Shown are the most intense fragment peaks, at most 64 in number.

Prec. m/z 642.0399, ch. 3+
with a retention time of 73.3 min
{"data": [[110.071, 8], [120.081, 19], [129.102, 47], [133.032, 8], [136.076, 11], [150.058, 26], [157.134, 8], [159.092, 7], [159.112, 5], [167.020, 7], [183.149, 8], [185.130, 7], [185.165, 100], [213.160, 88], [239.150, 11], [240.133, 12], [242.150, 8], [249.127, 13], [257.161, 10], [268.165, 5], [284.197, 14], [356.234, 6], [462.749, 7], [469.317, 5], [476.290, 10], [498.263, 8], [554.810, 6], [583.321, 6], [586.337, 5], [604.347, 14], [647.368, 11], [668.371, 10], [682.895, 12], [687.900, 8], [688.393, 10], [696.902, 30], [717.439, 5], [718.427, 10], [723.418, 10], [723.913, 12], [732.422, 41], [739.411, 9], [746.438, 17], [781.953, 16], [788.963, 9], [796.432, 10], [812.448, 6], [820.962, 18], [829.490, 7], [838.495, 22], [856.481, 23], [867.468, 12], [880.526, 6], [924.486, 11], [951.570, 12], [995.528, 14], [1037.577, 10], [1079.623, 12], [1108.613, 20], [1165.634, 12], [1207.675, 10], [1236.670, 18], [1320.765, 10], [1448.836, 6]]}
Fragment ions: 150.058 -> y(1); 249.127 -> y(2); 476.290 -> y(4); 604.347 -> y(5); 717.439 -> y(6); 820.962 -> y(14)^2; 856.481 -> y(15)^2; 213.160 -> b(2); 284.197 -> b(3); 880.526 -> b(8); 951.570 -> b(9); 1079.623 -> b(10); 1207.675 -> b(11); 1320.765 -> b(12); 1448.836 -> b(13); 788.963 -> b(14)^2; 838.495 -> b(15)^2; 812.448 -> y(14)-NH3^2; 829.490 -> b(15)-H2O^2; 185.165 -> a(2); 157.134 -> int(LA-CO); 185.130 -> int(LA); 242.150 -> int(QI); 257.161 -> int(QK); 469.317 -> int(IQKV); 668.371 -> int(PTRELA)
Likeliest peptide: VLAPTRELAQQIQKVVM
Match probability: 99%
Elemental formula: C85H150N24O24S
Precursor error: +0.2 ppm
Bonds covered: 11 of 16
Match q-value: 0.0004

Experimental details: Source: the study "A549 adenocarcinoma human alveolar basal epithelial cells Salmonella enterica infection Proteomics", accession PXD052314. Organisms in this study: Escherichia coli and Homo sapiens. Recorded for this sample: strain: A549; material: cells. The spectra come from peptides that were not subjected to protease digestion. Instrument: Orbitrap Exploris 480; fragmentation: HCD.